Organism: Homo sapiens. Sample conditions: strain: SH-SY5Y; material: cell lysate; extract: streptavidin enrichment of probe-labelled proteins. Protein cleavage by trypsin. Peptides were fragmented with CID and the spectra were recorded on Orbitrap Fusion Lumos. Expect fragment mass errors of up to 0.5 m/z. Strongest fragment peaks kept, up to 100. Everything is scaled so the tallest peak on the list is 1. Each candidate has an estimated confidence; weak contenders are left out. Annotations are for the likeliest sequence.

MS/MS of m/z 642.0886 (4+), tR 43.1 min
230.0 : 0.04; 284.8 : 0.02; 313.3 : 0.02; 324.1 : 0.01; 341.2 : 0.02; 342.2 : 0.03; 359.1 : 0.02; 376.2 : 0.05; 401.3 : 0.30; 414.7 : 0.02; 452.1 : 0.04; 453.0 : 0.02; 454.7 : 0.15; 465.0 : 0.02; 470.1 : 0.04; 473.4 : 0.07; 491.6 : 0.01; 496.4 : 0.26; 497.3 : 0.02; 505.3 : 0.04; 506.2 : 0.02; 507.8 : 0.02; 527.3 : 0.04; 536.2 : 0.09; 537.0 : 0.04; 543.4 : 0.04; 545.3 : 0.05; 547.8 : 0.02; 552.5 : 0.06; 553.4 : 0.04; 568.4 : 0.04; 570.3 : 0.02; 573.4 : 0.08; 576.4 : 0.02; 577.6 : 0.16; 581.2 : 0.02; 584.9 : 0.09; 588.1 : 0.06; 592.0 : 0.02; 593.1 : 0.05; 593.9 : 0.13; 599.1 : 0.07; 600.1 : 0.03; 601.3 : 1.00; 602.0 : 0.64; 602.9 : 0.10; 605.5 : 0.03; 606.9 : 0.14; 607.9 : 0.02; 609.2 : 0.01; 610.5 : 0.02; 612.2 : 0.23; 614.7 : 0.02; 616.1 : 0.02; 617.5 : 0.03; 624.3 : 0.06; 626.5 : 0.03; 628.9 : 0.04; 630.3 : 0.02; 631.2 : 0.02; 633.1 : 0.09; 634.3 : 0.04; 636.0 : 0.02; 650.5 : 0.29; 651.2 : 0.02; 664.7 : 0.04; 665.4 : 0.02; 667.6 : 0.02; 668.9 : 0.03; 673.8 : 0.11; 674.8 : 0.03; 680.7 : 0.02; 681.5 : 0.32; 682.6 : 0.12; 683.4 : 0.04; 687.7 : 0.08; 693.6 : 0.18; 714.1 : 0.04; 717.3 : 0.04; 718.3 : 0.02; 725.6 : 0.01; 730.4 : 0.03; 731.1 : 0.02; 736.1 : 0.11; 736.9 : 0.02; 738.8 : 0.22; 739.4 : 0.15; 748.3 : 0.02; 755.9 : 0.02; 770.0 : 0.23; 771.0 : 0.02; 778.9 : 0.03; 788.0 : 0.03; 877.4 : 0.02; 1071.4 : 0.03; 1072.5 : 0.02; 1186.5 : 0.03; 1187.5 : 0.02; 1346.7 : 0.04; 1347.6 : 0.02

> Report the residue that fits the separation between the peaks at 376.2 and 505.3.
It works out to 129.1, which fits glutamate (E) (residue mass 129.0).

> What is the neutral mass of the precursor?
2564.325 Da, from (m/z − 1.00728) × 4.

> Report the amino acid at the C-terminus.
Lysine, K.

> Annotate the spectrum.
ion	m/z
y1	376.2
y2	505.3
y4^2+	496.4
y6^2+	601.3
y7^2+	681.5
y7^3+	454.7
y8^2+	738.8
y9^3+	612.2
y10^3+	650.5
y11^3+	693.6
y12^3+	736.1
y13^3+	770.0
b7^2+	545.3
b11^2+	788.0
b3-H2O	342.2
b4-H2O	470.1
b7-H2O^2+	536.2
b8-H2O	1186.5
b8-H2O^2+	593.9
b9-H2O^2+	673.8
y2 isotope	506.2
b8-H2O isotope	1187.5

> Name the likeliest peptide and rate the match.
EETQEDK(tmt)DC(cam)PIK(tmt)EEK(tmt) (confidence 0.99)

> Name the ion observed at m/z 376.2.
You are looking at y1 at m/z 376.2, which corresponds to the last residue (K), charge 1+.

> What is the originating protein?
Tyrosine-protein phosphatase non-receptor type 1 (PTPN1, P18031), residues 336 to 350.